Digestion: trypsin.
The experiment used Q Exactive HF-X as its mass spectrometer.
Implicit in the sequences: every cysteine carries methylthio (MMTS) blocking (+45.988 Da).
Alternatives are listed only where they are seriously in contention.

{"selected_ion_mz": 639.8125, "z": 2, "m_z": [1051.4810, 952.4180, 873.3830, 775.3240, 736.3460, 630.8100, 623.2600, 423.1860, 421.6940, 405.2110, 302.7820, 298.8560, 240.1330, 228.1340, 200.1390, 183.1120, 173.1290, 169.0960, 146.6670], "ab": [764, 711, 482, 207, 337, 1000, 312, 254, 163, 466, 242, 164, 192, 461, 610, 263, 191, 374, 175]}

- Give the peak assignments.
  200.1390  a2
228.1340  b2
423.1860  y3
623.2600  y5
630.8100  parent-H2O^2
736.3460  y6
952.4180  y8
1051.4810  y9

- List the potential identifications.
  QVVSELAECVR
P(correct): 0.99

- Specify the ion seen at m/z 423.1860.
  mz=423.1860; ion=y3; description=the last 3 residues (CVR), charge 1+

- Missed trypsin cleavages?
  None were missed.

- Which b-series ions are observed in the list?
  b2.